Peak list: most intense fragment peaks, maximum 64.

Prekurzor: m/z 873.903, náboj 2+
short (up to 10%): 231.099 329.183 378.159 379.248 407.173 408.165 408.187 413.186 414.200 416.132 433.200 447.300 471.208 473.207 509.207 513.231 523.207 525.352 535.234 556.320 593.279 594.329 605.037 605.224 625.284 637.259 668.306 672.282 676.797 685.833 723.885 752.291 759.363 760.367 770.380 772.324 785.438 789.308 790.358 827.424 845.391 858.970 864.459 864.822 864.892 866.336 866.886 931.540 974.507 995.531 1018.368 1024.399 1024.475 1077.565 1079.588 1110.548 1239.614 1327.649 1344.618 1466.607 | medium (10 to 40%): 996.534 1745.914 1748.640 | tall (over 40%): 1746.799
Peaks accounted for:
231.099,b(2)
378.159,b(3)
509.207,b(4)
525.352,y(4)
637.259,b(5)
752.291,b(6)
864.892,precursor-H2O^2+
995.531,y(8)
1110.548,y(9)
1746.799,precursor
Likeliest peptide: TEFMQDPDEEHLKK (favoured, 65%)

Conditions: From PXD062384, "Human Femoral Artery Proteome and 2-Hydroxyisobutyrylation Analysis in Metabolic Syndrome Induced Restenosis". Sample from Homo sapiens. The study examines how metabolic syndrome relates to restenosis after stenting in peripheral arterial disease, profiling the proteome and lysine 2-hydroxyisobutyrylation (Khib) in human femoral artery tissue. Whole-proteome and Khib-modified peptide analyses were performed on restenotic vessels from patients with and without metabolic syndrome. The enzyme used for digestion was trypsin. Spectra from timsTOF Pro. The peak lists were processed by MaxQuant, which moves fragments of known charge to their 1+ m/z.